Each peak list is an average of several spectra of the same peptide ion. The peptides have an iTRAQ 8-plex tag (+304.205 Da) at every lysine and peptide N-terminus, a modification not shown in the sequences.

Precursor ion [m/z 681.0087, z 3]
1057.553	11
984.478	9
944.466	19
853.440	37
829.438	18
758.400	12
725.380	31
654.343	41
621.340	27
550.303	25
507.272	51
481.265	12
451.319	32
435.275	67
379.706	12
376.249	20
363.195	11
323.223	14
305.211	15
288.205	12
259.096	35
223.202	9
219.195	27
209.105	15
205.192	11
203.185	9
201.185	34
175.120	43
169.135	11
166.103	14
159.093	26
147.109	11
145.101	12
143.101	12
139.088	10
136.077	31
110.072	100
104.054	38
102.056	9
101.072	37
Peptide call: SDFAQMLDAHAN[Deamidated]FLR
Est. probability: 99%
Chemical formula: C83[13C]7H137N24[15N]O27S
Explained intensity: 64%
Protein: Peptidoglycan-associated lipoprotein (pal, P0A912)
Protein positions: 82-96
Taxon: Escherichia coli
Stretches of unproven order: S1-D2
Fragment matches: 101.072 is immonium Q, 104.054 is immonium M, 110.072 is immonium H, 175.120 is y1+, 209.105 is internal AH, 288.205 is y2+, 305.211 is tag ion, 379.706 is y6++, 435.275 is y3+, 507.272 is b2+, 550.303 is y4+, 621.340 is y5+, 654.343 is b3+, 725.380 is b4+, 758.400 is y6+, 829.438 is y7+, 853.440 is b5+, 944.466 is y8+, 984.478 is b6+, 1057.553 is y9+

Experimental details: The sample material stems from Escherichia coli. MS/MS fragmentation: HCD.